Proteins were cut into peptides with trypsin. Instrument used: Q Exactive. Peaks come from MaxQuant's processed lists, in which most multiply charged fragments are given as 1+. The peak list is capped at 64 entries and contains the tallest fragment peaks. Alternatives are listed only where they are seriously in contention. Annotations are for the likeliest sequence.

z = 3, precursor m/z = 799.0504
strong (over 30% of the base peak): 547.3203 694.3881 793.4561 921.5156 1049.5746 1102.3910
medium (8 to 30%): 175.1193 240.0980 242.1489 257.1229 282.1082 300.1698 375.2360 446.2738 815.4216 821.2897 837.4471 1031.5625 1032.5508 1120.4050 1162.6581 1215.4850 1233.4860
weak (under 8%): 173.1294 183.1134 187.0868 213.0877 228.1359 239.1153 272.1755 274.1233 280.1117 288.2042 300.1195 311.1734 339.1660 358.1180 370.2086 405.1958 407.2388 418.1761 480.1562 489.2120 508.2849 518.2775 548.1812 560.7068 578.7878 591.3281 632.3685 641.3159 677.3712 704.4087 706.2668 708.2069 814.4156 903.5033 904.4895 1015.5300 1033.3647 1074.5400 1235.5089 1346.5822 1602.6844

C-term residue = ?
R = arginine.

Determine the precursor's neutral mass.
It is 2394.129 Da, since (m/z − 1.00728) × 3 gives that value.

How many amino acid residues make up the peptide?
It has 22 residues.

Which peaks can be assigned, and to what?
- 175.1193: y1+ +R
- 288.2042: y2+ +L
- 375.2360: y3+ +S
- 446.2738: y4+ +A
- 547.3203: y5+ +T
- 694.3881: y6+ +F
- 793.4561: y7+ +V
- 921.5156: y8+ +Q
- 1049.5746: y9+ +Q
- 1162.6581: y10+ +I
- 274.1233: b2+ +IC[+57.0215]
- 418.1761: b4+ +GS
- 489.2120: b5+ +A
- 706.2668: b7+ +GC[+57.0215]
- 821.2897: b8+ +D
- 1033.3647: b10+ +PD
- 1120.4050: b11+ +S
- 1233.4860: b12+ +L
- 1346.5822: b13+ +I
- 1602.6844: b15+ +QQ
- 677.3712: y6-NH3+
- 903.5033: y8-H2O+
- 904.4895: y8-NH3+
- 1031.5625: y9-H2O+
- 1032.5508: y9-NH3+
- 1102.3910: b11-H2O+
- 1215.4850: b12-H2O+
- 213.0877: internal DP
- 228.1359: internal QV
- 242.1489: internal IQ
- 257.1229: internal QQ
- 282.1082: internal PDS-H2O
- 300.1195: internal PDS
- 370.2086: internal IQQ

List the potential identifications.
IC[+57.0215]GSAGC[+57.0215]DPDSLIQQVFTASLR, probability 99%

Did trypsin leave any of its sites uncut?
Missed cleavages: none.